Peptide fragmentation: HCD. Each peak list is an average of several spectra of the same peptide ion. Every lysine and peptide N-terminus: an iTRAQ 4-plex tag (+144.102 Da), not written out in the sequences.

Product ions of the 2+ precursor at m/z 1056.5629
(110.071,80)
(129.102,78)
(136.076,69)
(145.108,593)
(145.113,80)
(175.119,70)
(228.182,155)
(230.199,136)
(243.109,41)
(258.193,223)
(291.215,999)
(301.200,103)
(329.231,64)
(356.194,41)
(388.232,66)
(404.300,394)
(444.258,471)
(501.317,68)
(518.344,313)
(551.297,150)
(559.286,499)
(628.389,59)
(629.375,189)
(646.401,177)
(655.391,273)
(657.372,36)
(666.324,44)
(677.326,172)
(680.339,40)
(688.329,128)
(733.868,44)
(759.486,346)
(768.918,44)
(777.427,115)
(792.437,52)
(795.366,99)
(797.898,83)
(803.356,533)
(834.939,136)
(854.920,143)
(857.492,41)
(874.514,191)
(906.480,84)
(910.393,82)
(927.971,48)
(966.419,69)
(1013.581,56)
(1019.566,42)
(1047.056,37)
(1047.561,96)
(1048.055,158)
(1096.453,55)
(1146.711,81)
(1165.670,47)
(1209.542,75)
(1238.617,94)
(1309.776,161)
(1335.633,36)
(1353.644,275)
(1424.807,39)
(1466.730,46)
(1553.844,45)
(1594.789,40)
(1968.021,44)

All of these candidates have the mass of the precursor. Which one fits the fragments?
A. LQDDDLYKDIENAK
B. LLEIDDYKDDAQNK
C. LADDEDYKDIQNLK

Answer: C

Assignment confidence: 99%
Interpreted peaks:
| m/z | ion |
|---|---|
| 136.076 | Y immonium |
| 145.108 | whole tag |
| 230.199 | a1 |
| 243.109 | int QN |
| 258.193 | b1 |
| 291.215 | y1 |
| 329.231 | b2 |
| 356.194 | int IQN |
| 388.232 | int KD |
| 404.300 | y2 |
| 444.258 | b3 |
| 501.317 | y3-NH3 |
| 518.344 | y3 |
| 551.297 | int DYK |
| 559.286 | b4 |
| 628.389 | y4-H2O |
| 629.375 | y4-NH3 |
| 646.401 | y4 |
| 655.391 | y8^2 |
| 666.324 | int DYKD |
| 677.326 | b9^2 |
| 680.339 | int EDYK |
| 688.329 | b5 |
| 733.868 | b10^2 |
| 759.486 | y5 |
| 768.918 | y10-NH3^2 |
| 777.427 | y10^2 |
| 797.898 | b11^2 |
| 803.356 | b6 |
| 834.939 | y11^2 |
| 854.920 | b12^2 |
| 857.492 | y6-NH3 |
| 874.514 | y6 |
| 927.971 | y13^2 |
| 966.419 | b7 |
| 1047.561 | precursor-H2O^2 |
| 1048.055 | precursor-NH3^2 |
| 1146.711 | y7 |
| 1238.617 | b8 |
| 1309.776 | y8 |
| 1335.633 | b9-H2O |
| 1353.644 | b9 |
| 1424.807 | y9 |
| 1466.730 | b10 |
| 1553.844 | y10 |
| 1594.789 | b11 |